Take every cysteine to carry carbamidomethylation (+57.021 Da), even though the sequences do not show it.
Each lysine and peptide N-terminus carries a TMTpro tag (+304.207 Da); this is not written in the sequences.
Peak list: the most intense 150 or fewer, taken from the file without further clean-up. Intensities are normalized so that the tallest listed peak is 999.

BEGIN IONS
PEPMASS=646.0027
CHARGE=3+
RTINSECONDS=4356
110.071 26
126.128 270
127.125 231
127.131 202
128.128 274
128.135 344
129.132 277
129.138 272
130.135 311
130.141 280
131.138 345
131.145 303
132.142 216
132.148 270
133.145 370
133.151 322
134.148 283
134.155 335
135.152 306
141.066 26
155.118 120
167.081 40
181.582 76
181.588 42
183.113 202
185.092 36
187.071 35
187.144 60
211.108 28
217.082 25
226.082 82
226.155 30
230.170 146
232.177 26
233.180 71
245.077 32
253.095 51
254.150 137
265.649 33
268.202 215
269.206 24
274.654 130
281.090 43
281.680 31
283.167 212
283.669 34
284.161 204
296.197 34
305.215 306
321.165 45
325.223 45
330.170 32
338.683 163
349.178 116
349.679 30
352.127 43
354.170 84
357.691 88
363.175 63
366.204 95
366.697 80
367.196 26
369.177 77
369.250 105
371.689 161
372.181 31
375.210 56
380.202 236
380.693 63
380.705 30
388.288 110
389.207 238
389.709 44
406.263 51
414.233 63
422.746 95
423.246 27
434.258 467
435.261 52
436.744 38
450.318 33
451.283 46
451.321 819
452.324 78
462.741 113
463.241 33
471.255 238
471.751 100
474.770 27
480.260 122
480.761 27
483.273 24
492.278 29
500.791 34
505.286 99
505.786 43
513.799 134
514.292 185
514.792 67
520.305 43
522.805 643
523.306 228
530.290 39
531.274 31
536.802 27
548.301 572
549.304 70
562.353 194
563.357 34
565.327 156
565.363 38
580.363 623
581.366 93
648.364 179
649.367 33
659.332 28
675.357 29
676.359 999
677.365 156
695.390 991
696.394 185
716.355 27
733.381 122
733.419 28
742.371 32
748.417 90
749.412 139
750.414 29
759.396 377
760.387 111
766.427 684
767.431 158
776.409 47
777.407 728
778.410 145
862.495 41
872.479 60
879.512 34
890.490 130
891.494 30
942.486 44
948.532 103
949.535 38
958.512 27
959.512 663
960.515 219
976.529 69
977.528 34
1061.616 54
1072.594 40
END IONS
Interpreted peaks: y1 = 451.321; y2 = 580.363; y3 = 695.390; y4 = 766.427; y5 = 879.512; b1 = 434.258; b2 = 548.301; b3 = 676.359; b4 = 777.407; b5 = 890.490; y2-H2O = 562.353; y2-H2O++ = 281.680; y4-H2O = 748.417; y6-H3PO4 = 948.532; y6-H3PO4++ = 474.770; y7-H3PO4 = 1061.616; b2-H2O = 530.290; b2-NH3 = 531.274; b3-NH3 = 659.332; b4-H2O = 759.396; b4-NH3 = 760.387; b5-H2O = 872.479; b6-H3PO4 = 959.512; b7-H3PO4 = 1072.594; a1 = 406.263; a2 = 520.305; a3 = 648.364; a4 = 749.412; a5 = 862.495; internal AD = 187.071; internal DE-CO = 217.082; internal DE = 245.077; internal IS(+79.97)-CO = 253.095; internal IS(+79.97) = 281.090; internal S(+79.97)LA = 352.127; cleaved tag = 305.215; tag reporter = 126.128; tag reporter = 127.125; tag reporter = 127.131; tag reporter = 128.128; tag reporter = 128.135; tag reporter = 129.132; tag reporter = 129.138; tag reporter = 130.135; tag reporter = 130.141; tag reporter = 131.138; tag reporter = 131.145; tag reporter = 132.142; tag reporter = 132.148; tag reporter = 133.145; tag reporter = 133.151; tag reporter = 134.148; tag reporter = 134.155; tag reporter = 135.152; b1 M+1 = 435.261; y1 M+1 = 452.324; b2 M+1 = 549.304; y2-H2O M+1 = 563.357; y2 M+1 = 581.366; a3 M+1 = 649.367; b3 M+1 = 677.365; y3 M+1 = 696.394; a4 M+1 = 750.414; y4 M+1 = 767.431; b4 M+1 = 778.410; b5 M+1 = 891.494; y6-H3PO4 M+1 = 949.535; b6-H3PO4 M+1 = 960.515
Call: ENQTIS(+79.97)LADEK (prob. 99%)
PTMs: phosphorylation on S6
Formula: C67[13C]14H137N16[15N]4O31P
Monoisotopic mass: 1934.9847 Da
Intensity explained: 68%
Bonds covered: 10 of 10
Measured neutral mass: 1934.986 Da
Stretches of unproven order: none

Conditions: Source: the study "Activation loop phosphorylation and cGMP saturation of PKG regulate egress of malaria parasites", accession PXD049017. The sample is from Plasmodium falciparum 3D7. Experimental condition: strain: 3D7; material: schizonts; treatment: compound 2 for 2 h then washout for 15 min; extract: phosphopeptides (SMOAC TiO2 and Fe-NTA), high pH reversed-phase fraction; tmt mix: PKG-GFP control, pkg T695A and pkg T695E lines (rapamycin treated), 3 biological x 2 technical replicates; fraction: 4. Digested with trypsin. Spectra were recorded on Orbitrap Eclipse using HCD fragmentation.